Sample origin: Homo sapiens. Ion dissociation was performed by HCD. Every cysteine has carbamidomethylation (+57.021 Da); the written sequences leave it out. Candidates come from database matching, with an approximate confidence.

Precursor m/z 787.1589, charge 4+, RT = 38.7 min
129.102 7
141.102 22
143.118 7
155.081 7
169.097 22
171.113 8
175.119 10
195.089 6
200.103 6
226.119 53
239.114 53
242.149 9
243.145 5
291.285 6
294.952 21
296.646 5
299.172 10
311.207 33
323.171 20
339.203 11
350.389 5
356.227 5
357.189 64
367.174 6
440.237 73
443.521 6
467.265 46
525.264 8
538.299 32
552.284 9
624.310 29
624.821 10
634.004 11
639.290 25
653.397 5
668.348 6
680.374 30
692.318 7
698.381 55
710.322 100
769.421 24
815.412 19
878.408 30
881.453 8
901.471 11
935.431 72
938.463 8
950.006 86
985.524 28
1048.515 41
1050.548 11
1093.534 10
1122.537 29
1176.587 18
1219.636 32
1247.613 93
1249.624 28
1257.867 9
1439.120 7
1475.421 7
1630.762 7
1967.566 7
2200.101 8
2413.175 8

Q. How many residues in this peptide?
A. The peptide is 31 residues long.

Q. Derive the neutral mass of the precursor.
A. Take the m/z, subtract 1.00728, multiply what remains by 4, and you get 3144.606 Da.

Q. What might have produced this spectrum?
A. THQGSGAAPAGIQAPPQSAAKPGLHFIDQHR [confident]

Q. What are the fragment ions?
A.
141.102  int AP-CO
143.118  int GI-CO
155.081  int PG
169.097  int AP
171.113  int GI
175.119  y1
200.103  int QA
226.119  int PQ
239.114  b2
242.149  int IQ
299.172  int GIQ
323.171  int PPQ
339.203  int PAGI
367.174  b3
440.237  y3
467.265  int PAGIQ
538.299  int PAGIQA
624.310  b14 2+
639.290  b7
668.348  y5
692.318  b8-H2O
710.322  b8
815.412  y6
878.408  b10
901.471  y16 2+
935.431  b11
950.006  y17 2+
985.524  y18 2+
1048.515  b12
1176.587  b13
1219.636  y10
1247.613  b14